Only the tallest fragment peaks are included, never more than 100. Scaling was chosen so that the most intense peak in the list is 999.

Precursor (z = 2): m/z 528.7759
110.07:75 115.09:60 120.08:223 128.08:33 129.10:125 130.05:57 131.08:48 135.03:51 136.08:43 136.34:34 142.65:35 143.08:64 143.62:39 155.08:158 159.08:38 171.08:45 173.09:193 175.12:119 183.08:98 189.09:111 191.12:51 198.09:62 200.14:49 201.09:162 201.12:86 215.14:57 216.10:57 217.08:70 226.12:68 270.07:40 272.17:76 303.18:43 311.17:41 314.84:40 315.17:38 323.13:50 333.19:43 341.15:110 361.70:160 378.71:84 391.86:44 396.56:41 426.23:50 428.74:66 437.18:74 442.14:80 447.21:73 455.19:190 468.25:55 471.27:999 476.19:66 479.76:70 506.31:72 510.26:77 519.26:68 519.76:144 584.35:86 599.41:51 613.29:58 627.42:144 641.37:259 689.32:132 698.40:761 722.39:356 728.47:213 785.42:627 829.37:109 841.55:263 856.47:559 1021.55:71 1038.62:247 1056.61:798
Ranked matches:
1) EAASGGLPQAR	99%
Molecular formula: C43H73N15O16 | Matched intensity: 47% | Cleavages seen: 7 of 10 | Protein match: X-box-binding protein 1 (XBP1, P17861) | Position in protein: 49-59 | Precursor neutral mass: 1055.537 Da | Residues the ladder does not order: E1-A2, P8-A10
Interpreted peaks: 175.12 y1 +R, 471.27 y4 +PQA, 584.35 y5 +L, 641.37 y6 +G, 698.40 y7 +G, 785.42 y8 +S, 856.47 y9 +A, 428.74 y9^2, 201.09 b2 +EA, 183.08 b2-H2O, 341.15 b4-H2O, 455.19 b6-H2O, 173.09 a2, 115.09 internal-AA-CO, 131.08 internal-AS-CO, 143.08 internal-AA, 159.08 internal-AS, 198.09 internal-ASG-H2O, 216.10 internal-ASG, 226.12 internal-PQ, 315.17 internal-SGGL

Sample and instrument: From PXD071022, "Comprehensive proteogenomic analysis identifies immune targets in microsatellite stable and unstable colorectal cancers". Species of origin: Homo sapiens. Recorded for this sample: material: primary tumor tissue (colon); clinical group: colorectal adenocarcinoma; extract: HLA class I peptides (W6/32 immunoprecipitation). Digestion protocol: none (no protease). MS used: Orbitrap Ascend.